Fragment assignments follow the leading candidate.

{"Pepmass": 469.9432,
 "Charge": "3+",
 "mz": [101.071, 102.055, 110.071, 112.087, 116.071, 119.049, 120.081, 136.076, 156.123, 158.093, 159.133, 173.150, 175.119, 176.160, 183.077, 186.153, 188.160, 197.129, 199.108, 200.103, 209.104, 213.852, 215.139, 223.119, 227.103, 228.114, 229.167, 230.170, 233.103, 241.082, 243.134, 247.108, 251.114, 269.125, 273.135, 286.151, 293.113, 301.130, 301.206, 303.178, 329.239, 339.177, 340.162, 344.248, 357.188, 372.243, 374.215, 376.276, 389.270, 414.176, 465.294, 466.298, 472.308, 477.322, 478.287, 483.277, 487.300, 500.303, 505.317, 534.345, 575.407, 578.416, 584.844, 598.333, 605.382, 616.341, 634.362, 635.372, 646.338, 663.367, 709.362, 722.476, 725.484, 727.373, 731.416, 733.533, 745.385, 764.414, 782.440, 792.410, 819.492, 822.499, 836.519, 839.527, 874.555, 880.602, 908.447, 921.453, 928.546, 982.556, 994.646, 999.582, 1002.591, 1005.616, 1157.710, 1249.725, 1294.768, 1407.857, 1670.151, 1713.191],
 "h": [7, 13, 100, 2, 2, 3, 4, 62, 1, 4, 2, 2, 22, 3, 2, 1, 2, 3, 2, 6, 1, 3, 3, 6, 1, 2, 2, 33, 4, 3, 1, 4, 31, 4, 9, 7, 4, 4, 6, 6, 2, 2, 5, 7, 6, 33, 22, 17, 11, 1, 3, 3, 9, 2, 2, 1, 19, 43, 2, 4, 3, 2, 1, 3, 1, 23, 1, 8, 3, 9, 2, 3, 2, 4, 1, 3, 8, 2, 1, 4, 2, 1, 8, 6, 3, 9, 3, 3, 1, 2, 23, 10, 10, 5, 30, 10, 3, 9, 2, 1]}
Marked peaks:
| m/z | ion |
|---|---|
| 376.276 | y_1 +K(tmt) |
| 733.533 | y_2 +K(tmt) |
| 880.602 | y_3 +F |
| 994.646 | y_4 +N |
| 1157.710 | y_5 +Y |
| 1294.768 | y_6 +H |
| 251.114 | b_2 +(ac)-AH |
| 414.176 | b_3 +Y |
| 233.103 | b_2-H2O |
| 223.119 | a_2 |
| 782.440 | internal YNFK(tmt) |
| 110.071 | immonium H |
| 120.081 | immonium F |
| 136.076 | immonium Y |
| 230.170 | tag ion |
Likeliest peptide: (ac)-AHYNFK(tmt)K(tmt)
How sure: 0.99
Mods: acetylation on the N-terminus, a TMT 6/10/11-plex tag on K6 and a TMT 6/10/11-plex tag on K7 | Theoretical neutral mass: 1406.8076 Da | Error: +0.1 ppm | Share of listed intensity explained: 41% | Cleavages seen: 6 of 6 | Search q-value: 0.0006 | From protein: GTP-binding protein 4 (GTPBP4, Q9BZE4) | Protein's organism: Homo sapiens

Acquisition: Biological source: Homo sapiens. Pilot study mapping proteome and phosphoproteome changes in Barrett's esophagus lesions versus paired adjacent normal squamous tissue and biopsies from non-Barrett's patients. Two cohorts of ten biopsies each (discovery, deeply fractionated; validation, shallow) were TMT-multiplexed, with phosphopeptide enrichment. Recorded for this sample: material: esophageal biopsy; multiplexed: Barrett's esophagus, paired adjacent normal and non-Barrett's control biopsies. The proteins were cleaved with trypsin. The instrument used was Q Exactive HF-X. Where isotope peaks gave a fragment's charge, it was converted to its singly charged m/z.